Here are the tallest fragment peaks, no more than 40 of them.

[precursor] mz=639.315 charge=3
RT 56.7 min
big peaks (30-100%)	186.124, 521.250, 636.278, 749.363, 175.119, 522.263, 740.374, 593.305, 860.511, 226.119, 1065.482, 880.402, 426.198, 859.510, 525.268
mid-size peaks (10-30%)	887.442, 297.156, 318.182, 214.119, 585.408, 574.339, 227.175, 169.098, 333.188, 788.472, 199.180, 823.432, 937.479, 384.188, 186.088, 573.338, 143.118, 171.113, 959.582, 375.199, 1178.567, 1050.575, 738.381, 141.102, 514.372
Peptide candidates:
1. NVPQAEVLGQMLDGMGTR: confident, 99%
PTMs: none
Matched intensity: 57%
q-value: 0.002
Organism: Frankia alni
Order not shown by the fragments: N1-V2, P3-V7, G9-Q10, G14-M15, G16-T17
Ion assignments:
m/z 175.12: y1
m/z 333.19: y3
m/z 521.25: y5
m/z 636.28: y6
m/z 749.36: y7
m/z 880.40: y8
m/z 1065.48: y10
m/z 1178.57: y11
m/z 214.12: b2
m/z 738.38: b7
m/z 186.12: a2
m/z 143.12: int(LG-CO)
m/z 171.11: int(LG)
m/z 186.09: int(GQ)
m/z 226.12: int(PQ)
m/z 297.16: int(PQA)
m/z 426.20: int(PQAE)
m/z 525.27: int(PQAEV)

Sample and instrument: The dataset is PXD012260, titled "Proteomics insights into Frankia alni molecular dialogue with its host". Species sampled: Frankia alni ACN14a. Sample details: strain: ACN14a. The proteins had been digested by trypsin. The peptides were measured on Q Exactive.